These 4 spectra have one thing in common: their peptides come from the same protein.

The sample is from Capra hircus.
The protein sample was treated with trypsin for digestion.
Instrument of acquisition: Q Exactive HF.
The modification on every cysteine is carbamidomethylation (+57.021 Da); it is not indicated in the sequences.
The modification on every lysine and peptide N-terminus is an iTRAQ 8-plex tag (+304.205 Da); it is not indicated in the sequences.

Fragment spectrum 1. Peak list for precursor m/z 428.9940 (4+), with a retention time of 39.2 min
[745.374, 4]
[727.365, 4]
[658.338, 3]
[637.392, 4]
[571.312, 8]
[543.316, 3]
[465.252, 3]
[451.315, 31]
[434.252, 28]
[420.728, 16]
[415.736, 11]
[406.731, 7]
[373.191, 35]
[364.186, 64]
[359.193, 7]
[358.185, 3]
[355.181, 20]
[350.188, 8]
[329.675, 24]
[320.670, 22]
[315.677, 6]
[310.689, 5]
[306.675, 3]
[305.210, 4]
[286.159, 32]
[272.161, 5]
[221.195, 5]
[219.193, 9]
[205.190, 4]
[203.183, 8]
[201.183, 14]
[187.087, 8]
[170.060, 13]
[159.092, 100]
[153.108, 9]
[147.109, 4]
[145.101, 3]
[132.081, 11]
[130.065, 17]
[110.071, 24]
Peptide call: EHSSLAFWK, probability 99%
Peak annotations:
m/z 451.315: y1
m/z 637.392: y2
m/z 434.252: b1
m/z 571.312: b2
m/z 286.159: b2(2+)
m/z 658.338: b3
m/z 329.675: b3(2+)
m/z 745.374: b4
m/z 373.191: b4(2+)
m/z 465.252: b6(2+)
m/z 310.689: y2-NH3(2+)
m/z 320.670: b3-H2O(2+)
m/z 727.365: b4-H2O
m/z 364.186: b4-H2O(2+)
m/z 420.728: b5-H2O(2+)
m/z 543.316: a2
m/z 272.161: int SLA
m/z 359.193: int SSLA
m/z 110.071: imm H
m/z 159.092: imm W
m/z 305.210: whole tag

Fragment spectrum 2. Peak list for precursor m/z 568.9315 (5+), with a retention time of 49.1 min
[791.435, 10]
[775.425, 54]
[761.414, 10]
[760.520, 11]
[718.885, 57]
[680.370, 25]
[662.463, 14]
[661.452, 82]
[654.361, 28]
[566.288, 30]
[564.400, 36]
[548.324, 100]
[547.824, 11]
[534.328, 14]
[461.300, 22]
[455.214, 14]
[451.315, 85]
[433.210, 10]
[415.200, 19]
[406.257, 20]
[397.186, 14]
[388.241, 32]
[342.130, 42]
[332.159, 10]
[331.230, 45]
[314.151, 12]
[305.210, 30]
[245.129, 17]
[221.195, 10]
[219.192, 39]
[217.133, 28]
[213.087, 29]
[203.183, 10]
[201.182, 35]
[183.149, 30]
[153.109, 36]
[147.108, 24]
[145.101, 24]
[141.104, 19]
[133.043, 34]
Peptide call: TCPKPDELPFSTVVPLK, probability 99%
Peak annotations:
m/z 451.315: y1
m/z 564.400: y2
m/z 661.452: y3
m/z 331.230: y3(2+)
m/z 760.520: y4
m/z 406.257: b1
m/z 566.288: b2
m/z 548.324: b4(2+)
m/z 654.361: b6(2+)
m/z 718.885: b7(2+)
m/z 775.425: b8(2+)
m/z 213.087: int PD
m/z 217.133: int PF-CO
m/z 245.129: int PF
m/z 314.151: int PFS-H2O
m/z 332.159: int PFS
m/z 342.130: int PDE
m/z 455.214: int PDEL
m/z 133.043: imm C(cam)
m/z 305.210: whole tag

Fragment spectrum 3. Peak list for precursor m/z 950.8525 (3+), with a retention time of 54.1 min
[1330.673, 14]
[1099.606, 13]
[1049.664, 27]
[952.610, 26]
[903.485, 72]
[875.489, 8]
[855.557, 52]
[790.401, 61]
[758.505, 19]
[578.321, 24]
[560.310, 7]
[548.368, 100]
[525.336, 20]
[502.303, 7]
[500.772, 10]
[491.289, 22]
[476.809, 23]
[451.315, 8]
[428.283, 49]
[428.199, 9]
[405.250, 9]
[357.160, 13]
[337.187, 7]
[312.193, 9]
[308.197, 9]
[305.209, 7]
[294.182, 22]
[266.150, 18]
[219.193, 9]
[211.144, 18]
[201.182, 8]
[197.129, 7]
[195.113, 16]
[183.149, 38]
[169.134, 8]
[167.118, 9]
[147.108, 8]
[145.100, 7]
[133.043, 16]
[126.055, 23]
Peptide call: WSPDIPVCAPITCPPPPIPK, probability 99%
Peak annotations:
m/z 451.315: y1
m/z 548.368: y2
m/z 758.505: y4
m/z 855.557: y5
m/z 428.283: y5(2+)
m/z 952.610: y6
m/z 476.809: y6(2+)
m/z 1049.664: y7
m/z 525.336: y7(2+)
m/z 491.289: b1
m/z 578.321: b2
m/z 790.401: b4
m/z 903.485: b5
m/z 1099.606: b7
m/z 1330.673: b9
m/z 560.310: b2-H2O
m/z 875.489: a5
m/z 167.118: int PP-CO
m/z 169.134: int PV-CO
m/z 183.149: int IP-CO
m/z 195.113: int PP
m/z 197.129: int PV
m/z 211.144: int IP
m/z 294.182: int PIT-H2O
m/z 308.197: int PPI
m/z 312.193: int PIT
m/z 357.160: int PVC
m/z 405.250: int PPPI
m/z 502.303: int PPPPI
m/z 133.043: imm C(cam)
m/z 305.209: whole tag

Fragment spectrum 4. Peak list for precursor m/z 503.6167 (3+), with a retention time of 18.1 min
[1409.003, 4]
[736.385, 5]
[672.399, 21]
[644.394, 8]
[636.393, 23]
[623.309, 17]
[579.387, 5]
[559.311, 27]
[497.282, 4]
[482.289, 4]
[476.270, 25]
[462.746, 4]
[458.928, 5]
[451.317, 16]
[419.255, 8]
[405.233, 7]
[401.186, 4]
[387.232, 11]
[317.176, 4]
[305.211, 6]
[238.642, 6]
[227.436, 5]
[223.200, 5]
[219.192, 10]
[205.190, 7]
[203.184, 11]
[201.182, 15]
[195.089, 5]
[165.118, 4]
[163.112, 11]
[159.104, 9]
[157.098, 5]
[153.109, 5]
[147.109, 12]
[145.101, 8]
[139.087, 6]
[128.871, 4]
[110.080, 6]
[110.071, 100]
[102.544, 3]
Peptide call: NGM[+15.9949]LHGQK, probability 99%
Peak annotations:
m/z 451.317: y1
m/z 579.387: y2
m/z 636.393: y3
m/z 387.232: y4(2+)
m/z 419.255: b1
m/z 476.270: b2
m/z 623.309: b3
m/z 736.385: b4
m/z 559.311: b3-CH4SO
m/z 672.399: b4-CH4SO
m/z 482.289: p-CH4SO(3+)
m/z 195.089: int HG
m/z 110.071: imm H
m/z 305.211: whole tag

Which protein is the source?
Beta-2-glycoprotein 1 (APOH, A0A452FXZ3).

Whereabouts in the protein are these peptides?
TCPKPDELPFSTVVPLK (22-38), WSPDIPVCAPITCPPPPIPK (130-149), NGMLHGQK (298-305), EHSSLAFWK (338-346).

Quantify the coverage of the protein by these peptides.
54 of 355 amino acid residues (15%).